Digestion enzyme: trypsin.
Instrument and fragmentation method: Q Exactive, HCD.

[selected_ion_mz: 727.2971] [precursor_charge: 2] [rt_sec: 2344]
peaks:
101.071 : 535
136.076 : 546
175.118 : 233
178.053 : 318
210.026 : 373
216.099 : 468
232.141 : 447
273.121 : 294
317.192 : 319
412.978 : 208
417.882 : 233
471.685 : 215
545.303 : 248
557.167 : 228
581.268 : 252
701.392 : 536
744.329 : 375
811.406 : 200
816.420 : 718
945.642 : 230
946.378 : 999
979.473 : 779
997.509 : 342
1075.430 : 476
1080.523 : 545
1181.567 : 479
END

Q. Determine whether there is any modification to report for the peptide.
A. The answer is no.

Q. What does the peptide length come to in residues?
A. 12 residues long.

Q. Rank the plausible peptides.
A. TNYESDYSFDGR
Certainty: very high, 99%
Other contenders: none found

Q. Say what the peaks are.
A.
136.076	Imm-Y
175.118	y1
216.099	b2
232.141	y2
581.268	y5
744.329	y6
946.378	y8
1075.430	y9

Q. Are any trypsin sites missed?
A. Missed sites: 0.

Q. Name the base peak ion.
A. The peak at m/z 946.378 is the ion y8, which here means the last 8 residues (SDYSFDGR), charge 1+.

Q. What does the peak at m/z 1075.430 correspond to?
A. m/z 1075.430 corresponds to y9, i.e. the last 9 residues (ESDYSFDGR), charge 1+.

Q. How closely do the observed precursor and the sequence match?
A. The calculated m/z comes out at 727.2970, for an error of +0.2 ppm.